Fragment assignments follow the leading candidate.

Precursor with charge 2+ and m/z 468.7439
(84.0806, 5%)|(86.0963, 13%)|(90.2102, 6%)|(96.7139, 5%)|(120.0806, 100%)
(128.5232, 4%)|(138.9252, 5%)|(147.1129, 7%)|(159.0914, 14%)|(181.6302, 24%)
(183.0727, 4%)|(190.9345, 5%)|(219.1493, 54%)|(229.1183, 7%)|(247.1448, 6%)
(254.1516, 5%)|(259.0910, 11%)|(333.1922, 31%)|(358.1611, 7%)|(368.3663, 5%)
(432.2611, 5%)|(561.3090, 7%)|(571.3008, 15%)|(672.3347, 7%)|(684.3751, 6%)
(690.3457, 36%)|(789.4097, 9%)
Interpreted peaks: 120.0806 [immonium F]; 219.1493 [a2]; 690.3457 [y5]; 333.1922 [y2]; 159.0914 [immonium W]; 259.0910 [internal EE]; 789.4097 [y6]; 147.1129 [y1]; 358.1611 [internal VEE]; 229.1183 [internal VE]; 561.3090 [y4]; 672.3347 [y5-H2O]; 247.1448 [b2]; 84.0806 [immonium K-NH3]; 432.2611 [y3]
Top candidate: FVEEVWK - near certain
Calculated mass: 935.4753 Da | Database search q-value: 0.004

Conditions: The sample is from Arabidopsis thaliana. Sample conditions: genotype: DCS2 overexpression (YFP tag); treatment: immunoprecipitation bait DCS2 (YFP tag). The peptides come from proteins digested with trypsin. Data were collected with HCD fragmentation on Orbitrap Fusion.